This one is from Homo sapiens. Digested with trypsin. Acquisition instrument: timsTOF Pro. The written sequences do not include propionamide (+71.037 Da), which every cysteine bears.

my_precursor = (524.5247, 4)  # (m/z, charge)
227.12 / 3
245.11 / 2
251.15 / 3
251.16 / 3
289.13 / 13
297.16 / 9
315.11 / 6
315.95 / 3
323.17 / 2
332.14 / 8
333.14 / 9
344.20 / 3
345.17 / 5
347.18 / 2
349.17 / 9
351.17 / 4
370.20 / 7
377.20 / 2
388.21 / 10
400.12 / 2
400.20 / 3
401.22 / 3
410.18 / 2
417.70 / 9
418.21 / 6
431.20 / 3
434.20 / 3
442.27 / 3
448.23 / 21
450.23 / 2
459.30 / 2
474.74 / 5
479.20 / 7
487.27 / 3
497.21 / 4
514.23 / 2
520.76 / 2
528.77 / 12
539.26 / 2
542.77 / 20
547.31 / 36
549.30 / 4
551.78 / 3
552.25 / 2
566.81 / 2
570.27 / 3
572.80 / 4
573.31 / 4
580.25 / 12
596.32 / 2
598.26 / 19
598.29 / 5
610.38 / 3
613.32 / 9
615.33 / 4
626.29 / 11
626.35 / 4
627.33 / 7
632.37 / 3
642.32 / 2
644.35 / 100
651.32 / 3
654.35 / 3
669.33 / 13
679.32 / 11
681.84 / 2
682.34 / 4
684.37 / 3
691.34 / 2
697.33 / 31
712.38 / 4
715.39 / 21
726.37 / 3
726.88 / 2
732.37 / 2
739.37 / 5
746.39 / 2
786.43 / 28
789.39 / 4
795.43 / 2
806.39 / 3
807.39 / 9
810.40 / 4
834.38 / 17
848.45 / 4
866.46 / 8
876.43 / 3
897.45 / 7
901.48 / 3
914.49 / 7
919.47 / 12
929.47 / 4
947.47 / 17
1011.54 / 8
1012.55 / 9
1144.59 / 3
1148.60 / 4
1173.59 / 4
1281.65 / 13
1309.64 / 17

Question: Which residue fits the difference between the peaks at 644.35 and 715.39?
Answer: Gap of 71.04 observed, consistent with residue mass 71.04 for alanine (A).

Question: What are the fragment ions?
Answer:
ion	m/z
y2 +CR	349.17
y3 +V	448.23
y4 +V	547.31
y5 +P	644.35
y6 +A	715.39
y7 +A	786.43
y8 +Q	914.49
y9 +P	1011.54
y10 +H	1148.60
b5	410.18
b6 +S	497.21
b7 +T	598.26
b8 +V	697.33
b9 +H	834.38
b9^2+	417.70
b10 +I	947.47
b11^2+ +H	542.77
b13 +PQ	1309.64
b15^2+ +AA	726.37
y2-NH3	332.14
y3-NH3	431.20
y5-NH3	627.33
y8-NH3	897.45
b6-H2O	479.20
b7-H2O	580.25
b8-H2O	679.32
b10-H2O	929.47
b14-H2O^2+	681.84
a8	669.33
a9	806.39
a10	919.47
a13	1281.65
HI internal	251.15
PQA internal	297.16
HIH internal	388.21
y9 iso1	1012.55

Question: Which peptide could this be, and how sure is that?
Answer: HASGGSTVHIHPQAAPVVCR, probability 99%